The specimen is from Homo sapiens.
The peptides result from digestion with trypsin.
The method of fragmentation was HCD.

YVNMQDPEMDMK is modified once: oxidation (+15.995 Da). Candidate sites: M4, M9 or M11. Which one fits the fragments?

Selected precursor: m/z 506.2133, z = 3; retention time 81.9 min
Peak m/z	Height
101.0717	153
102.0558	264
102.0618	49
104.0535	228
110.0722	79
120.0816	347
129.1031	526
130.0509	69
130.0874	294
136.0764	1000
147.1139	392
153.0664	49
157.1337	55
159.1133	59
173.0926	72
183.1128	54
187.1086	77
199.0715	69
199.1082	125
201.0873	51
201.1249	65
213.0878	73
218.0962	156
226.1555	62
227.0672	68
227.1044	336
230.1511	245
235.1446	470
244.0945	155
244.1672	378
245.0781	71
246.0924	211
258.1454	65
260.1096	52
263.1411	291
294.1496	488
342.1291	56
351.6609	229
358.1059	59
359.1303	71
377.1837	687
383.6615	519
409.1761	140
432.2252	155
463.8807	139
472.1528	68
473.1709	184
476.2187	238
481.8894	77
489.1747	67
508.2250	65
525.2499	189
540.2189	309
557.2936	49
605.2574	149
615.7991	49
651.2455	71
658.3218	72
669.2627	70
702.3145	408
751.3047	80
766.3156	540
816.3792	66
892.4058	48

Checked against y2 at 294.1496 and y3 at 409.1761: M11 fits, no fit for M9. Compatible with y2 at 294.1496, y6^2 at 383.6615 and y6 at 766.3156: M11. Not compatible: M4. So it is M11: YVNMQDPEMDM(ox)K.

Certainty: 0.99
Annotation: imm Q (101.0717) | imm E (102.0558) | imm M (104.0535) | y1-H2O (129.1031) | y1-NH3 (130.0874) | imm Y (136.0764) | y1 (147.1139) | internal-PE-CO (199.1082) | internal-DP (213.0878) | internal-NM-CO (218.0962) | internal-PE (227.1044) | y2-CH4SO (230.1511) | a2 (235.1446) | internal-QD (244.0945) | internal-NM (246.0924) | internal-MQ (260.1096) | b2 (263.1411) | y2 (294.1496) | internal-DPE (342.1291) | y6-CH4SO^2 (351.6609) | b3 (377.1837) | y6^2 (383.6615) | y3 (409.1761) | internal-DPEM (473.1709) | y4-CH4SO (476.2187) | b4 (508.2250) | y4 (540.2189) | y5-H2O (651.2455) | y5 (669.2627) | y6-CH4SO (702.3145) | y6 (766.3156)